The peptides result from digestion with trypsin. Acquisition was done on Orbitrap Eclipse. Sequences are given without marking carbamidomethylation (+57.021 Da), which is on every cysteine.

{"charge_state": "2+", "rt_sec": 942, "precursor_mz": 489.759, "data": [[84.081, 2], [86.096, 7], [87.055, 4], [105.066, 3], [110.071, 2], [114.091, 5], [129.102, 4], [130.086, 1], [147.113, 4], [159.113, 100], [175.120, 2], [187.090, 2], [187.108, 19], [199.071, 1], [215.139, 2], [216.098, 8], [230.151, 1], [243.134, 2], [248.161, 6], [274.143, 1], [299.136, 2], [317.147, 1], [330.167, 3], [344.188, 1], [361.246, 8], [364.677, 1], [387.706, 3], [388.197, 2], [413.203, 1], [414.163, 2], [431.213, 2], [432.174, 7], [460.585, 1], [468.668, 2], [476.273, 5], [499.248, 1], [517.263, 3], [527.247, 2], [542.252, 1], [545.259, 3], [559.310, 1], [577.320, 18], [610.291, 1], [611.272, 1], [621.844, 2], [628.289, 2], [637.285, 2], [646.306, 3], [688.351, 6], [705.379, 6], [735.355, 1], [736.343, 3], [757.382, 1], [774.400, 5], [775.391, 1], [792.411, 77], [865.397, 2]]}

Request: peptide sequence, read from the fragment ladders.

The precursor, m/z 489.759 with charge state 2+, has neutral mass 977.503 Da.

The y series goes from the C-terminus, and its starting value is water plus a proton (19.018):
y1 147.113: +128.095 = K
y2 248.161: +101.048 = T
y3 361.246: +113.085 = L/I
y4 476.273: +115.027 = D
y5 577.320: +101.047 = T
y6 705.379: +128.059 = Q
y7 792.411: +87.032 = S
How far from the last y ion to MH+? 186.10 = perhaps S + V (order unknown)

Series: b; read from: N-terminus; start: a proton (1.007):
b2 187.108: +186.101 = perhaps S + V (order unknown)
b3 274.143: +87.035 = S

Putting the steps together: [gap 186.101]SQTDLTK. This is not a full sequence. L = Leu or Ile.

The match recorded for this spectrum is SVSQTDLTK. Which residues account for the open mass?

SV accounts for the 186.101 gap (calc. 186.100).
Whole peptide: calculated 977.503 Da, measured 977.503.

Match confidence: confident, 99%
Ion assignments: 84.081 is imm(K-NH3), 86.096 is imm(L/I), 129.102 is y1-H2O, 130.086 is y1-NH3, 147.113 is y1, 159.113 is a2, 187.108 is b2, 215.139 is LT internal, 216.098 is SQ internal, 230.151 is y2-H2O, 248.161 is y2, 274.143 is b3, 299.136 is SQT-H2O internal, 317.147 is SQT internal, 330.167 is TDL internal, 344.188 is y6-H2O 2+, 361.246 is y3, 387.706 is y7-H2O 2+, 388.197 is y7-NH3 2+, 431.213 is TDLT internal, 432.174 is SQTD internal, 476.273 is y4, 559.310 is y5-H2O, 577.320 is y5, 688.351 is y6-NH3, 705.379 is y6, 774.400 is y7-H2O, 775.391 is y7-NH3, 792.411 is y7